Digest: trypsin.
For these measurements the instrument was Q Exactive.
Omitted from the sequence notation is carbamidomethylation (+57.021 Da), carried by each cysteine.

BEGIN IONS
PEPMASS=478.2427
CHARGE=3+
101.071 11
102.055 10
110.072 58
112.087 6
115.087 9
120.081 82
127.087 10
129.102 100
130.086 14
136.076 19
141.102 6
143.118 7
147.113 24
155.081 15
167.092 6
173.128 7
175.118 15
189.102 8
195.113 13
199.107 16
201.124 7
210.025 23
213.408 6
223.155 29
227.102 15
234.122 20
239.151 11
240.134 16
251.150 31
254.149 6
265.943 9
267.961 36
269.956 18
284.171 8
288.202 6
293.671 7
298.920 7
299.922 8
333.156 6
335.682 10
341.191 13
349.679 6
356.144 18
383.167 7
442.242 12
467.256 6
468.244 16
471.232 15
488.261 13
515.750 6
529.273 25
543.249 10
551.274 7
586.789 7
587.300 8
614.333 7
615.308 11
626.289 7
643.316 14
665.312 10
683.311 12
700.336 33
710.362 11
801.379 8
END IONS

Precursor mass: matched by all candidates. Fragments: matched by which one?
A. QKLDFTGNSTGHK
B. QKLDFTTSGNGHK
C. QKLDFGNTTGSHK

Option A. Compare the matched b and y ions: 8 for A, 5 for B and 4 for C.

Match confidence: 99%
Explained peaks: 147.113 y1, 284.171 y2, 341.191 y3, 442.242 y4, 529.273 y5, 643.316 y6, 700.336 y7, 801.379 y8, 129.102 y1-18, 130.086 y1-17, 626.289 y6-17, 683.311 y7-17, 239.151 b2-18, 240.134 b2-17, 120.081 b2-18^2, 467.256 b4-18, 468.244 b4-17, 614.333 b5-18, 615.308 b5-17, 101.071 a1, 383.167 int(STGH), 110.072 imm(H)